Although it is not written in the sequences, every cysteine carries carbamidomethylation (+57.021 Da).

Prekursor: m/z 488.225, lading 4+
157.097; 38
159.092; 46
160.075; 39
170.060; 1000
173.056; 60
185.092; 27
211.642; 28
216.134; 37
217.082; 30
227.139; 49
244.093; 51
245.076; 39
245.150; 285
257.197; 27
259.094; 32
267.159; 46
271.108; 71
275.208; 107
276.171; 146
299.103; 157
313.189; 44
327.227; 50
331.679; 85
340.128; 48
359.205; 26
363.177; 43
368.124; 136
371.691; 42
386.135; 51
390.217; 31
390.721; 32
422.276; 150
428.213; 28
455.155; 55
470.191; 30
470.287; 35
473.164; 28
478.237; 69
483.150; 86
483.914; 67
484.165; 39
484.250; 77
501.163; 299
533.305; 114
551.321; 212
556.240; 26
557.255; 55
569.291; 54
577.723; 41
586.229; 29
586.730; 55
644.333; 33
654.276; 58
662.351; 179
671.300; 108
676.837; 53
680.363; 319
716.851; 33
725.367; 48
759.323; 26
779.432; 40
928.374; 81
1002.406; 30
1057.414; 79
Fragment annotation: -
Peptide call: no peptide assigned

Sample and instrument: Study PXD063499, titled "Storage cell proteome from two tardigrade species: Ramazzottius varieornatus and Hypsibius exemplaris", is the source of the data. The study covers Ramazzottius varieornatus and Hypsibius exemplaris. Sample conditions: material: storage cells; treatment: starved 48 h. Digestion protease: trypsin. The peptide ions were fragmented by HCD; the mass spectrometer was Orbitrap Exploris 480.